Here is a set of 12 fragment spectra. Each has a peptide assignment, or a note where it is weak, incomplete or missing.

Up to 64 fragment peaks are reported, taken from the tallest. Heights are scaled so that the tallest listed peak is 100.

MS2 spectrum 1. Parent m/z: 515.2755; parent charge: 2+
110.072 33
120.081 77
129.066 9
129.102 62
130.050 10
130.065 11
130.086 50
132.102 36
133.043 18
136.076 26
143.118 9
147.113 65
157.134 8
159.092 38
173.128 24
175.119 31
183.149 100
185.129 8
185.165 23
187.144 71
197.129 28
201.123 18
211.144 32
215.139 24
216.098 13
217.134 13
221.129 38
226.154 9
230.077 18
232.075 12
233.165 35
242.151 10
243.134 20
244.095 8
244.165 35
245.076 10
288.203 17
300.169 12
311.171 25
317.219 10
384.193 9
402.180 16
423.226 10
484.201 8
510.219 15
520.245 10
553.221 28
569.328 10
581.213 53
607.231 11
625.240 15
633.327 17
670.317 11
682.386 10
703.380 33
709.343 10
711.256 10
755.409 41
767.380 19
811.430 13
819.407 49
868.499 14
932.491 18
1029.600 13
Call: no reliable match

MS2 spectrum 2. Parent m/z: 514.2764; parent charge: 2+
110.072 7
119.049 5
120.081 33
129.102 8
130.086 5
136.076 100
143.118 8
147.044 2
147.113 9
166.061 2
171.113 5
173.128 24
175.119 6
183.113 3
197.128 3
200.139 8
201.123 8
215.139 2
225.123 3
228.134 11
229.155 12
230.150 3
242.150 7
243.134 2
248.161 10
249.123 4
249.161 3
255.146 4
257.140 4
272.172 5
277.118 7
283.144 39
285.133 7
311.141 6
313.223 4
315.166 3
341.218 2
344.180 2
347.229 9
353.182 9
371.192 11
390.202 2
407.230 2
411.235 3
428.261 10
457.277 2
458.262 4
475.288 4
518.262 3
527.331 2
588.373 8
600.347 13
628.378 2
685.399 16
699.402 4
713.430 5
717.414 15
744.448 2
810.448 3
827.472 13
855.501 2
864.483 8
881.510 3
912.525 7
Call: YFELQVTK
Probability: 0.99
Fragment assignments:
110.072 7 ?
119.049 5 ?
120.081 33 immonium F
129.102 8 y1-H2O
130.086 5 y1-NH3
136.076 100 immonium Y
143.118 8 ?
147.044 2 ?
147.113 9 y1
166.061 2 ?
171.113 5 ?
173.128 24 internal-VT-CO
175.119 6 ?
183.113 3 internal-VT-H2O
197.128 3 ?
200.139 8 internal-QV-CO
201.123 8 internal-VT
215.139 2 internal-EL-CO
225.123 3 internal-EL-H2O
228.134 11 internal-QV
229.155 12 ?
230.150 3 y2-H2O
242.150 7 internal-LQ
243.134 2 internal-EL
248.161 10 y2
249.123 4 internal-FE-CO
249.161 3 ?
255.146 4 ?
257.140 4 ?
272.172 5 ?
277.118 7 internal-FE
283.144 39 a2
285.133 7 ?
311.141 6 b2
313.223 4 ?
315.166 3 ?
341.218 2 internal-LQV
344.180 2 ?
347.229 9 y3
353.182 9 internal-ELQ-H2O
371.192 11 internal-ELQ
390.202 2 internal-FEL
407.230 2 ?
411.235 3 ?
428.261 10 ?
457.277 2 y4-H2O
458.262 4 y4-NH3
475.288 4 y4
518.262 3 internal-FELQ
527.331 2 ?
588.373 8 y5
600.347 13 ?
628.378 2 ?
685.399 16 ?
699.402 4 y6-H2O
713.430 5 ?
717.414 15 y6
744.448 2 ?
810.448 3 ?
827.472 13 ?
855.501 2 ?
864.483 8 y7
881.510 3 ?
912.525 7 ?

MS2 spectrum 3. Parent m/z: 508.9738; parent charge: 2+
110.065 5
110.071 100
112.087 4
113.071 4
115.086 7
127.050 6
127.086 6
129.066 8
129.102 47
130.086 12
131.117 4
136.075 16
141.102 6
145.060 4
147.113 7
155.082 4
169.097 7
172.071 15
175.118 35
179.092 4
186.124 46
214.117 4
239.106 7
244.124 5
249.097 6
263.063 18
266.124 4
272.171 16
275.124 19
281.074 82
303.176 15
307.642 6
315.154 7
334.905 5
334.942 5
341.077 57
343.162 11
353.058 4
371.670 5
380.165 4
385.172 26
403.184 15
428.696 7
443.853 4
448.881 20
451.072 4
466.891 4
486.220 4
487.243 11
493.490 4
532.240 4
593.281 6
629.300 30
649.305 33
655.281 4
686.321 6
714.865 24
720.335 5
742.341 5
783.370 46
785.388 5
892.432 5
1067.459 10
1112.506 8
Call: unidentified

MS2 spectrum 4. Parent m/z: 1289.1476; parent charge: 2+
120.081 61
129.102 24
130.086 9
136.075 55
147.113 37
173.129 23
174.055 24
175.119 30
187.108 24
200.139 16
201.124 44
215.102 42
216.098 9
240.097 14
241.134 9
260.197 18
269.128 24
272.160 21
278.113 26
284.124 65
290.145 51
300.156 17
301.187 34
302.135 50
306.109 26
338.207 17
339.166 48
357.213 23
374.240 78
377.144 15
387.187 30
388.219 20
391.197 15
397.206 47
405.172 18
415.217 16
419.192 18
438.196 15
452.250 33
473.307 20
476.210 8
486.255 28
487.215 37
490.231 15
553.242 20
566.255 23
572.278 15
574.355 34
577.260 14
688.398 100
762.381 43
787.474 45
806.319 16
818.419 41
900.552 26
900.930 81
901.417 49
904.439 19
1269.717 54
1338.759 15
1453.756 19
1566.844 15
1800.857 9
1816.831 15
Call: unknown

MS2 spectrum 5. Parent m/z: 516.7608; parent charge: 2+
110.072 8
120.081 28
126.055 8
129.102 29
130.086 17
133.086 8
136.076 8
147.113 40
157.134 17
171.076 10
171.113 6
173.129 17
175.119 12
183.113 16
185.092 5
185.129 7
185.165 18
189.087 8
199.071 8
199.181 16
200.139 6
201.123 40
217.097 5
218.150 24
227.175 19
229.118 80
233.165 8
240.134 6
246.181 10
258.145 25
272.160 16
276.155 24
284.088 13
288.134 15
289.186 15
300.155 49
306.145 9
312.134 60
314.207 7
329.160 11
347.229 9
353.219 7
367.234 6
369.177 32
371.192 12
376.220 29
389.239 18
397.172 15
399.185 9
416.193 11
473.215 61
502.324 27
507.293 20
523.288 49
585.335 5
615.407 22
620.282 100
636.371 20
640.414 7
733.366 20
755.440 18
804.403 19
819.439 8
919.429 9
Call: LDAIMEANR
Probability: 0.80
Fragment assignments:
110.072 8 ?
120.081 28 ?
126.055 8 ?
129.102 29 ?
130.086 17 ?
133.086 8 ?
136.076 8 ?
147.113 40 ?
157.134 17 ?
171.076 10 ?
171.113 6 ?
173.129 17 ?
175.119 12 y1
183.113 16 ?
185.092 5 ?
185.129 7 ?
185.165 18 ?
189.087 8 ?
199.071 8 ?
199.181 16 ?
200.139 6 ?
201.123 40 a2
217.097 5 ?
218.150 24 ?
227.175 19 ?
229.118 80 b2
233.165 8 ?
240.134 6 ?
246.181 10 ?
258.145 25 ?
272.160 16 a3
276.155 24 ?
284.088 13 ?
288.134 15 ?
289.186 15 ?
300.155 49 b3
306.145 9 ?
312.134 60 ?
314.207 7 ?
329.160 11 ?
347.229 9 ?
353.219 7 ?
367.234 6 ?
369.177 32 ?
371.192 12 ?
376.220 29 ?
389.239 18 ?
397.172 15 ?
399.185 9 ?
416.193 11 ?
473.215 61 ?
502.324 27 ?
507.293 20 ?
523.288 49 ?
585.335 5 ?
615.407 22 ?
620.282 100 y5
636.371 20 ?
640.414 7 ?
733.366 20 y6
755.440 18 ?
804.403 19 y7
819.439 8 ?
919.429 9 y8

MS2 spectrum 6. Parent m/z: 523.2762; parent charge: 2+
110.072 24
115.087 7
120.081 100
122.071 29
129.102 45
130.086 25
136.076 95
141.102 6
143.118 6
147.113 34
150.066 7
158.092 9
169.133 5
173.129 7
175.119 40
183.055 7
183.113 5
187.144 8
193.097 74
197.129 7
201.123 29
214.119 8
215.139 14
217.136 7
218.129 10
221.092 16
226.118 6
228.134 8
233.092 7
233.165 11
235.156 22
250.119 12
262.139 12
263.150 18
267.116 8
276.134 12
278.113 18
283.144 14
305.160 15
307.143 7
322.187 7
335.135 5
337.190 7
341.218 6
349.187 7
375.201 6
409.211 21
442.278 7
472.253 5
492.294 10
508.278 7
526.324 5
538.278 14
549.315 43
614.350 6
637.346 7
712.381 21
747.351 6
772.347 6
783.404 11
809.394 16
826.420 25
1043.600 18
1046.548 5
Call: unassigned

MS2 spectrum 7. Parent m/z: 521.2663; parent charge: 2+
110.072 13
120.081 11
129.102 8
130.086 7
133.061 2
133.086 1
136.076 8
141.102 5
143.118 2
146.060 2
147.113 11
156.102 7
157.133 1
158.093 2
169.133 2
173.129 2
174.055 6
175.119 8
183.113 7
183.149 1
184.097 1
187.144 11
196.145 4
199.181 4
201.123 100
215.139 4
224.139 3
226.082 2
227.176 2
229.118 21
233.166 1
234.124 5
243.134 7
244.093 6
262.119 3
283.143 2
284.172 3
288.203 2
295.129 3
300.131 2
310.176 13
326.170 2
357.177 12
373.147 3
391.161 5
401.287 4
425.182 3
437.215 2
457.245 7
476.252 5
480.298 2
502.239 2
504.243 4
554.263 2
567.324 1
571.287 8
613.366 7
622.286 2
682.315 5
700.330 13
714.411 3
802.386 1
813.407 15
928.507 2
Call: DIIENFYK
Probability: 0.98
Fragment assignments:
110.072 13 ?
120.081 11 immonium F
129.102 8 y1-H2O
130.086 7 y1-NH3
133.061 2 ?
133.086 1 ?
136.076 8 immonium Y
141.102 5 ?
143.118 2 ?
146.060 2 ?
147.113 11 y1
156.102 7 ?
157.133 1 ?
158.093 2 ?
169.133 2 ?
173.129 2 ?
174.055 6 ?
175.119 8 ?
183.113 7 ?
183.149 1 ?
184.097 1 ?
187.144 11 ?
196.145 4 ?
199.181 4 internal-II-CO
201.123 100 a2
215.139 4 internal-IE-CO
224.139 3 ?
226.082 2 internal-EN-H2O
227.176 2 internal-II
229.118 21 b2
233.166 1 ?
234.124 5 internal-NF-CO
243.134 7 internal-IE
244.093 6 internal-EN
262.119 3 internal-NF
283.143 2 ?
284.172 3 ?
288.203 2 ?
295.129 3 ?
300.131 2 ?
310.176 13 y2
326.170 2 ?
357.177 12 internal-IEN
373.147 3 internal-ENF-H2O
391.161 5 internal-ENF
401.287 4 ?
425.182 3 internal-NFY
437.215 2 ?
457.245 7 y3
476.252 5 ?
480.298 2 ?
502.239 2 ?
504.243 4 internal-IENF
554.263 2 y4-NH3
567.324 1 ?
571.287 8 y4
613.366 7 ?
622.286 2 ?
682.315 5 y5-H2O
700.330 13 y5
714.411 3 ?
802.386 1 ?
813.407 15 y6
928.507 2 ?

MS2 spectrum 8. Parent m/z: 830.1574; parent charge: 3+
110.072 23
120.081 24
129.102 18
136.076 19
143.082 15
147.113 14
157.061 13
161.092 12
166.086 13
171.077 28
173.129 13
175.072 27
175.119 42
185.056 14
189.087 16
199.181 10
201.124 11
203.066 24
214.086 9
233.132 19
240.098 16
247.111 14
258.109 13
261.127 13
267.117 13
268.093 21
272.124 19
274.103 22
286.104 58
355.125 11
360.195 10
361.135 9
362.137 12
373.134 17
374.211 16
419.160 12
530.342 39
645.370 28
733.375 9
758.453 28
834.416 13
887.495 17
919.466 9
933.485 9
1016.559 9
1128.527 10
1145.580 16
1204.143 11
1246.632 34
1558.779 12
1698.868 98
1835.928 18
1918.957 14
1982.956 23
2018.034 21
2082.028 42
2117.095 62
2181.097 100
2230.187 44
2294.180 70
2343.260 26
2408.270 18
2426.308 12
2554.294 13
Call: no confident match

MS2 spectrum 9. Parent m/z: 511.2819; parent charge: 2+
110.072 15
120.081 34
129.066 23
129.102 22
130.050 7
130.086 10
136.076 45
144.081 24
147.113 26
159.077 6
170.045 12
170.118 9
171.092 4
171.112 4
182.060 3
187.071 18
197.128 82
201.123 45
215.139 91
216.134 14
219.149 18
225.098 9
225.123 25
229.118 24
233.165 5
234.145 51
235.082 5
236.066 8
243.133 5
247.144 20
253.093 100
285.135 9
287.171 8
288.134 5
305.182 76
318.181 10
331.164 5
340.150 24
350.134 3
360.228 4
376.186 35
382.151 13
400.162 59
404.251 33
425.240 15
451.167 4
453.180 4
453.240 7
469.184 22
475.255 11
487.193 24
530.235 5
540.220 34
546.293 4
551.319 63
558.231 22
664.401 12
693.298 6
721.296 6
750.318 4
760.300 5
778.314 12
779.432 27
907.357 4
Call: EIDIFVASK
Probability: 0.99
Fragment assignments:
110.072 15 ?
120.081 34 immonium F
129.066 23 ?
129.102 22 y1-H2O
130.050 7 ?
130.086 10 y1-NH3
136.076 45 ?
144.081 24 ?
147.113 26 y1
159.077 6 ?
170.045 12 ?
170.118 9 ?
171.092 4 ?
171.112 4 ?
182.060 3 ?
187.071 18 ?
197.128 82 ?
201.123 45 ?
215.139 91 a2
216.134 14 y2-H2O
219.149 18 ?
225.098 9 ?
225.123 25 b2-H2O
229.118 24 ?
233.165 5 ?
234.145 51 y2
235.082 5 ?
236.066 8 ?
243.133 5 b2
247.144 20 ?
253.093 100 ?
285.135 9 ?
287.171 8 y3-H2O
288.134 5 ?
305.182 76 y3
318.181 10 internal-FVA
331.164 5 ?
340.150 24 b3-H2O
350.134 3 ?
360.228 4 internal-IFV
376.186 35 internal-DIF
382.151 13 ?
400.162 59 ?
404.251 33 y4
425.240 15 ?
451.167 4 ?
453.180 4 ?
453.240 7 ?
469.184 22 ?
475.255 11 internal-DIFV
487.193 24 ?
530.235 5 ?
540.220 34 ?
546.293 4 ?
551.319 63 y5
558.231 22 ?
664.401 12 y6
693.298 6 ?
721.296 6 ?
750.318 4 ?
760.300 5 ?
778.314 12 ?
779.432 27 y7
907.357 4 ?

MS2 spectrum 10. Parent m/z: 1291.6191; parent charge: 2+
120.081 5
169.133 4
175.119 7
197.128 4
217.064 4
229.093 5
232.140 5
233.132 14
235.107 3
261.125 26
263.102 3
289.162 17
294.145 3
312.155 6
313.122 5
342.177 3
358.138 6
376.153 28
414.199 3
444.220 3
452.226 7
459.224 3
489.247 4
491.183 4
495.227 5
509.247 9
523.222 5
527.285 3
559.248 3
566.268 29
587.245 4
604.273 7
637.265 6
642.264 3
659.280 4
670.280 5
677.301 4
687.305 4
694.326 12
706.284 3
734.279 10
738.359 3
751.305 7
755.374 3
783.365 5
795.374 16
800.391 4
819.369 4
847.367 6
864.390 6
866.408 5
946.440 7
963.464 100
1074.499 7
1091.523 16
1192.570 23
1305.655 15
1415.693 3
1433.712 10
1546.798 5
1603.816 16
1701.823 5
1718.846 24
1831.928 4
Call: no peptide assigned

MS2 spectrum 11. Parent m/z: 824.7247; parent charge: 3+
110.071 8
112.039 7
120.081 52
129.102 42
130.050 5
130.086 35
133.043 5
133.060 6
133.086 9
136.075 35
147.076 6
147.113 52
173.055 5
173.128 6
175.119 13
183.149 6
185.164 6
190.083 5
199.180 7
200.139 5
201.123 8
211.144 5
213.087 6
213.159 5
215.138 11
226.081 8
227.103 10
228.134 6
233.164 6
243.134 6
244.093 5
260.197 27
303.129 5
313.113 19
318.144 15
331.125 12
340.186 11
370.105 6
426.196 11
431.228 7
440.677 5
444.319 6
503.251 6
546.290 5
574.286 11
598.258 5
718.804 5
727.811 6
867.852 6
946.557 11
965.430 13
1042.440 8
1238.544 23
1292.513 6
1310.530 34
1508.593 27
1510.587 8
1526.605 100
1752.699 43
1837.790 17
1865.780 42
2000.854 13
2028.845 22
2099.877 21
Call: no reliable match

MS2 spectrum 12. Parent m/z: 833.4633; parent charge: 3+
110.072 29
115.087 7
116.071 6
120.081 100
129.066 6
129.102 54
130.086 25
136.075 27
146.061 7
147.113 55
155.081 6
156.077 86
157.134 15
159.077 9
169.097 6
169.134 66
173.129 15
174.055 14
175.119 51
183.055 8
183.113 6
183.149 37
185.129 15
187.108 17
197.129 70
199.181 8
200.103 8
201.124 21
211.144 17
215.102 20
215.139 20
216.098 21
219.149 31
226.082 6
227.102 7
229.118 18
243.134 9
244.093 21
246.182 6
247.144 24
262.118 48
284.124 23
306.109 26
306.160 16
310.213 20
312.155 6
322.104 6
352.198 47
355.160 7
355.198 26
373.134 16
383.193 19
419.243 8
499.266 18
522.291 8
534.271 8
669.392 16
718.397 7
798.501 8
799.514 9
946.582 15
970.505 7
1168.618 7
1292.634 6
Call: not identified

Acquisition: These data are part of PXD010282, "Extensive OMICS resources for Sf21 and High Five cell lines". The study covers Spodoptera frugiperda and Trichoplusia ni. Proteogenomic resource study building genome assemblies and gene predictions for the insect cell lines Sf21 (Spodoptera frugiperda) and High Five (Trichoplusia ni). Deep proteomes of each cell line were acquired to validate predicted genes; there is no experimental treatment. For digestion, trypsin was used. Fragment peaks have been charge-reduced to 1+ wherever their charge could be determined.